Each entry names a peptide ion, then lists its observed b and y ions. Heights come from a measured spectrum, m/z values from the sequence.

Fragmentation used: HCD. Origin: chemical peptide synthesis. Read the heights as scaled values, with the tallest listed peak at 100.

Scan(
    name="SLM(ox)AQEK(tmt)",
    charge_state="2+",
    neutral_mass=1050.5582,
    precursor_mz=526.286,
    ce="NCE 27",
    peaks=[(201.123,9,"b2"),(348.159,33,"b3"),(376.276,37,"y1"),(419.196,19,"b4"),(426.228,100,"y5^2"),(482.770,4,"y6^2"),(505.318,67,"y2"),(547.254,11,"b5"),(633.377,49,"y3"),(676.297,6,"b6"),(704.414,78,"y4"),(851.449,13,"y5")]
)

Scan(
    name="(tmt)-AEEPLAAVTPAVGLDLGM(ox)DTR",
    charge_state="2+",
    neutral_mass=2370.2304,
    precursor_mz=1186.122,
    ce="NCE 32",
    peaks=[(175.119,8,"y1"),(276.167,92,"y2"),(301.207,16,"b1"),(391.194,5,"y3"),(430.250,38,"b2"),(559.292,100,"b3"),(595.250,3,"y5"),(656.345,8,"b4"),(708.334,32,"y6"),(769.429,24,"b5"),(840.466,38,"b6"),(911.504,32,"b7"),(993.467,5,"y9"),(1010.572,38,"b8"),(1111.620,35,"b9"),(1260.625,16,"y12"),(1279.710,5,"b11"),(1361.673,8,"y13"),(1378.778,5,"b12"),(1460.741,5,"y14"),(1531.778,3,"y15"),(1663.910,5,"b15")]
)

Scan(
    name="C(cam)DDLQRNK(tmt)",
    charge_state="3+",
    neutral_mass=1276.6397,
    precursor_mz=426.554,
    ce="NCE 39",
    peaks=[(276.065,14,"b2"),(323.714,29,"y3^2"),(376.276,100,"y1"),(387.743,60,"y4^2"),(391.092,20,"b3"),(444.285,96,"y5^2"),(490.319,75,"y2"),(501.798,61,"y6^2"),(559.312,44,"y7^2")]
)

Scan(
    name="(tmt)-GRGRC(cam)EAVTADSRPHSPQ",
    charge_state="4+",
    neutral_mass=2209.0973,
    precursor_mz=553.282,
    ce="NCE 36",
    peaks=[(147.076,23,"y1"),(244.129,86,"y2"),(331.161,12,"y3"),(404.707,24,"y7^2"),(406.219,3,"b9^3"),(468.240,9,"b11^3"),(473.248,6,"b6^2"),(508.767,3,"b7^2"),(548.263,3,"y10^2"),(549.285,25,"b13^3"),(558.301,4,"b8^2"),(565.273,17,"y5"),(581.635,4,"b14^3"),(627.322,33,"b15^3"),(633.315,4,"y12^2"),(644.343,5,"b10^2"),(656.332,51,"b16^3"),(701.857,100,"b11^2")]
)

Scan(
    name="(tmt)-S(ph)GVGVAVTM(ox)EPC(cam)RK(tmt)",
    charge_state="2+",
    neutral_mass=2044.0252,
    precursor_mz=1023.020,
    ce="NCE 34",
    peaks=[(376.276,46,"y1"),(397.169,49,"b1"),(454.190,4,"b2"),(532.377,8,"y2"),(553.258,36,"b3"),(610.280,12,"b4"),(633.331,3,"y8^2"),(668.849,4,"y9^2"),(709.348,28,"b5"),(718.384,4,"y10^2"),(746.894,9,"y11^2"),(780.385,20,"b6"),(789.460,100,"y4"),(796.429,5,"y12^2"),(824.939,51,"y13^2"),(879.454,21,"b7"),(918.503,17,"y5"),(1065.538,4,"y6"),(1166.586,15,"y7"),(1256.579,6,"b10"),(1265.654,9,"y8"),(1336.691,16,"y9"),(1492.781,9,"y11")]
)

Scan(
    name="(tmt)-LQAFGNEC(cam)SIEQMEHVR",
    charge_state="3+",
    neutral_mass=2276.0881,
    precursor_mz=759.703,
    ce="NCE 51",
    peaks=[(175.119,33,"y1"),(206.127,1,"y3^2"),(274.187,10,"y2"),(343.254,61,"b1"),(411.246,12,"y3"),(471.313,100,"b2"),(540.289,5,"y4"),(542.350,63,"b3"),(671.329,4,"y5"),(689.418,17,"b4"),(746.440,13,"b5"),(799.388,3,"y6"),(860.483,8,"b6"),(928.431,2,"y7"),(989.525,2,"b7")]
)

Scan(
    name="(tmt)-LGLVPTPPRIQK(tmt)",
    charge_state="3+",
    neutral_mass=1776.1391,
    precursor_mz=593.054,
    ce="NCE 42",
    peaks=[(343.254,38,"b1"),(376.276,41,"y1"),(400.276,48,"b2"),(435.790,5,"y5^2"),(484.316,23,"y6^2"),(504.334,20,"y2"),(513.360,100,"b3"),(580.871,7,"b9^2"),(583.366,49,"y8^2"),(612.428,89,"b4"),(617.418,23,"y3"),(632.901,15,"y9^2"),(689.443,5,"y10^2"),(717.953,19,"y11^2"),(810.529,52,"b6"),(870.572,4,"y5"),(967.625,13,"y6"),(1165.725,37,"y8"),(1264.794,4,"y9")]
)

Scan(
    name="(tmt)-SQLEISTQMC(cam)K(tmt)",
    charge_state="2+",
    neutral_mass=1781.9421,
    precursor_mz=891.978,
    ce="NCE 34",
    peaks=[(317.202,35,"b1"),(376.276,46,"y1"),(445.261,51,"b2"),(536.306,41,"y2"),(558.345,36,"b3"),(667.347,31,"y3"),(687.387,100,"b4"),(795.405,24,"y4"),(800.472,49,"b5"),(887.504,23,"b6"),(896.453,24,"y5"),(983.485,56,"y6"),(988.551,9,"b7"),(1096.569,25,"y7"),(1116.610,12,"b8"),(1225.612,15,"y8"),(1247.650,7,"b9"),(1338.696,10,"y9"),(1407.681,5,"b10"),(1466.754,4,"y10")]
)

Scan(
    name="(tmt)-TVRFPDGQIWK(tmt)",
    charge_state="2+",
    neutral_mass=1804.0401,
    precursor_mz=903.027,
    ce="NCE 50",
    peaks=[(331.218,100,"b1"),(376.276,29,"y1"),(430.286,42,"b2"),(473.271,3,"b6^2"),(562.355,15,"y2"),(586.387,19,"b3"),(675.439,3,"y3"),(733.456,2,"b4"),(803.498,1,"y4"),(830.509,4,"b5"),(945.536,16,"b6"),(1002.557,5,"b7"),(1130.616,2,"b8")]
)

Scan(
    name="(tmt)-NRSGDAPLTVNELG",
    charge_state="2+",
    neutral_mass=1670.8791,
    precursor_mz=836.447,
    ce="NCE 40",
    peaks=[(189.123,9,"y2"),(344.213,18,"b1"),(464.246,77,"b7^2"),(500.314,5,"b2"),(520.788,64,"b8^2"),(571.312,88,"b9^2"),(587.346,1,"b3"),(620.846,23,"b10^2"),(644.368,4,"b4"),(677.867,40,"b11^2"),(759.395,100,"b5"),(830.432,21,"b6"),(927.485,2,"b7"),(1040.569,12,"b8"),(1141.616,12,"b9"),(1240.685,2,"b10"),(1354.728,2,"b11")]
)

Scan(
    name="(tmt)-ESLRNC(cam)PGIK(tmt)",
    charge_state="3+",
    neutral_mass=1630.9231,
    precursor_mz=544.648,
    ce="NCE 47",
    peaks=[(322.221,7,"y4^2"),(358.219,22,"b4^2"),(359.213,42,"b1"),(376.276,100,"y1"),(415.240,12,"b5^2"),(446.245,62,"b2"),(489.360,20,"y2"),(495.255,7,"b6^2"),(537.308,2,"y7^2"),(543.782,3,"b7^2"),(546.381,47,"y3"),(559.329,34,"b3"),(572.293,15,"b8^2"),(593.850,2,"y8^2"),(628.835,3,"b9^2"),(637.366,8,"y9^2"),(643.434,66,"y4"),(715.430,3,"b4"),(829.473,3,"b5"),(917.508,5,"y6"),(1143.578,2,"b8")]
)

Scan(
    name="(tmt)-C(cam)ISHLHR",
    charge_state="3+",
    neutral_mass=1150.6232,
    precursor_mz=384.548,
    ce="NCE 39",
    peaks=[(175.119,100,"y1"),(281.664,6,"y4^2"),(312.178,34,"y2"),(390.201,71,"b1"),(425.262,39,"y3"),(503.285,26,"b2"),(562.321,20,"y4"),(590.317,33,"b3"),(649.353,10,"y5"),(727.376,5,"b4")]
)